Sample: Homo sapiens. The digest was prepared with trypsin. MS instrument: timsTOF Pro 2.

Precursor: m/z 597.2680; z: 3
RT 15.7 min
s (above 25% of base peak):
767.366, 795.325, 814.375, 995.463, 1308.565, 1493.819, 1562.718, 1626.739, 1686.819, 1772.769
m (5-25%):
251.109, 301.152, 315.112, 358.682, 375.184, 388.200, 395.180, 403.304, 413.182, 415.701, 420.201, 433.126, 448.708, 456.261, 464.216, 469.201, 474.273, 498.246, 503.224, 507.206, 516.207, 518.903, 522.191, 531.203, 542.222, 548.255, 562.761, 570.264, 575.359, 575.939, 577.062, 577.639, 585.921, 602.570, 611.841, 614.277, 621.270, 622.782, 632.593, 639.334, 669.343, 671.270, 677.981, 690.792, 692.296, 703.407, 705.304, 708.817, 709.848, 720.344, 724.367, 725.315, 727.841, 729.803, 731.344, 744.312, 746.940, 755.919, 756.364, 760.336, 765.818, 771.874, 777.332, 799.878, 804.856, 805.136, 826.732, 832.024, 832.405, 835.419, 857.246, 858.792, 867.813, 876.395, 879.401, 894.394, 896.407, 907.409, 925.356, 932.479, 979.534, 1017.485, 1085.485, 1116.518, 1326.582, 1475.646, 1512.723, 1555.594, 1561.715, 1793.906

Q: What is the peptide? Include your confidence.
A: YDGKW(+15.99)EVEEM(+15.99)KESK
Match confidence: very likely

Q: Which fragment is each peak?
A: int. DGK at 301.152, y6-H2O++ at 375.184, int. GKW(+15.99) at 388.200, y7++ at 448.708, b4 at 464.216, y8++ at 498.246, b8-H2O++ at 503.224, y9++ at 562.761, precursor-CH4SO+++ at 575.939, b11-H2O++ at 705.304, y11++ at 727.841, y12++ at 756.364, y6 at 767.366, b6-H2O at 777.332, b6 at 795.325, y13-H2O++ at 804.856, y7-CH4SO at 832.405, b7-H2O at 876.395, b7 at 894.394, y7 at 896.407, y8 at 995.463, y10-H2O at 1308.565, y10 at 1326.582, y13 at 1626.739

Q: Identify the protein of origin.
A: Calnexin (CANX, P27824), residues 100 to 113.

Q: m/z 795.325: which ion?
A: The signal at m/z 795.325 corresponds to b6, namely the first 6 residues (YDGKWE), charge 1+.